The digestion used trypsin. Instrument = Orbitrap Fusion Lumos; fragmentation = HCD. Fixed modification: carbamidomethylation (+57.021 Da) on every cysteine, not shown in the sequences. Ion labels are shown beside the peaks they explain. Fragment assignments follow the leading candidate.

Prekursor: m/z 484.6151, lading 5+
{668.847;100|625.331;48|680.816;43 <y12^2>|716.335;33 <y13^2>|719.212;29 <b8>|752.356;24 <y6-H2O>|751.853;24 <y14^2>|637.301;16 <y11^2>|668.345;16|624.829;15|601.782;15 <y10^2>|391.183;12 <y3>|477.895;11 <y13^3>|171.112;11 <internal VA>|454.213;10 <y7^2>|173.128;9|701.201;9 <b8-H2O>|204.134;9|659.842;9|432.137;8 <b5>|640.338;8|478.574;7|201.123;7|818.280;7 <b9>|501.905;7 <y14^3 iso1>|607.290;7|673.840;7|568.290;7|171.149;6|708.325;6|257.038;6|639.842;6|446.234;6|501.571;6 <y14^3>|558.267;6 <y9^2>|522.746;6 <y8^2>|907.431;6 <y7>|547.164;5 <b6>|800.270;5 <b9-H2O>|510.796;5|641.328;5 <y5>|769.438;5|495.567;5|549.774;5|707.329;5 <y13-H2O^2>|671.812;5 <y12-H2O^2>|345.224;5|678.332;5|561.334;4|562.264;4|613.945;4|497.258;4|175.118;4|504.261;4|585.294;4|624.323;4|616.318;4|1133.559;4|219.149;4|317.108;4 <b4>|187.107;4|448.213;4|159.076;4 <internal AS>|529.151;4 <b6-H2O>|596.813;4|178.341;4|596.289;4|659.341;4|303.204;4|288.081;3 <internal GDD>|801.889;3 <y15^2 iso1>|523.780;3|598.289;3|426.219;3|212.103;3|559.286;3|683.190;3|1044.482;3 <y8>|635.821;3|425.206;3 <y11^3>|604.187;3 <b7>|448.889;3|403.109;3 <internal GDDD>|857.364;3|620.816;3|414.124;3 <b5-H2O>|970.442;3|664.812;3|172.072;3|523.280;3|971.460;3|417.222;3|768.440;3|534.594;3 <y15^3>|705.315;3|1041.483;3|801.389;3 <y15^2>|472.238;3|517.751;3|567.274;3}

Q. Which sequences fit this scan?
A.
1. SGGDDDGDVVAASASAHHEHIKDE - confident, 99%

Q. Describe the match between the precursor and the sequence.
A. With a calculated m/z of 484.6137, the error comes to +2.9 ppm.

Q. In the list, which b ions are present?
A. b4, b5, b6, b7, b8 and b9.